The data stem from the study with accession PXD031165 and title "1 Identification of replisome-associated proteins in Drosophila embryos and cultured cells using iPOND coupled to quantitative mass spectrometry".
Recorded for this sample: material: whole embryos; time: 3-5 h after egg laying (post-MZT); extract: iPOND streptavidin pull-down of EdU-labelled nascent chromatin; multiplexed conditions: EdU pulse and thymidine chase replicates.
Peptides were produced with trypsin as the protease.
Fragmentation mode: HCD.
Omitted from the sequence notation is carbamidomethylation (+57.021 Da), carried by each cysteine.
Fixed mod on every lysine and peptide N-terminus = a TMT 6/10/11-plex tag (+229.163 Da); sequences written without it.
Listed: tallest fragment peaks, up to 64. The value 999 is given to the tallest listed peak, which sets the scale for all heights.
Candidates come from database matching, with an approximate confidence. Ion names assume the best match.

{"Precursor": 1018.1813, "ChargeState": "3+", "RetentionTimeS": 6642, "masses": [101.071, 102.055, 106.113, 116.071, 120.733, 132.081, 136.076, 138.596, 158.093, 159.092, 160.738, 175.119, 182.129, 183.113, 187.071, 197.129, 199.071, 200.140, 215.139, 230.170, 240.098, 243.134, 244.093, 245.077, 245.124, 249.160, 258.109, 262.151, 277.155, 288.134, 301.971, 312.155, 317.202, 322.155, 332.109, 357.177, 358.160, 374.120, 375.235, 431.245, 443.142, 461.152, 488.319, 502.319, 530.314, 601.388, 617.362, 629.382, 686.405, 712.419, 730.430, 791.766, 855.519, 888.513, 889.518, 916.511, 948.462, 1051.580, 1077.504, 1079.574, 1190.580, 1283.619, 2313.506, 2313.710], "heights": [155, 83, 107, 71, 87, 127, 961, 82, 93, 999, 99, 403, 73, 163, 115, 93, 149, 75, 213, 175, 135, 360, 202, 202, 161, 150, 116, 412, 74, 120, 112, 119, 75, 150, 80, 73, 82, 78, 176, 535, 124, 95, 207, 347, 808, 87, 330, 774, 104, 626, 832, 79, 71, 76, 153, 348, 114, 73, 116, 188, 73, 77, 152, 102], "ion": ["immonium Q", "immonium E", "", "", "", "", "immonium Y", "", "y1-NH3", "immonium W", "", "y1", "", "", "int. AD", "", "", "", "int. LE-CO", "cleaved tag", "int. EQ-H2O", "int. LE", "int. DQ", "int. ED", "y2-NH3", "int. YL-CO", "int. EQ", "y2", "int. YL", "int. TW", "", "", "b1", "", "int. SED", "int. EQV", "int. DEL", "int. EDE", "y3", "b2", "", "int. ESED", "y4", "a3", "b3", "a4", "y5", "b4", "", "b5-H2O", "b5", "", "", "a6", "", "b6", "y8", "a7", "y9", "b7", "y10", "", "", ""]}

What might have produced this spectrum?
SNVVTWYLEQVADQIESEDELISR
Match probability: 99%

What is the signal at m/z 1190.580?
The annotation at m/z 1190.580 is y10, which stands for the last 10 residues (IESEDELISR), charge 1+.

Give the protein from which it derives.
DNA replication licensing factor Mcm6 (Mcm6, Q9V461), residues 741 to 764.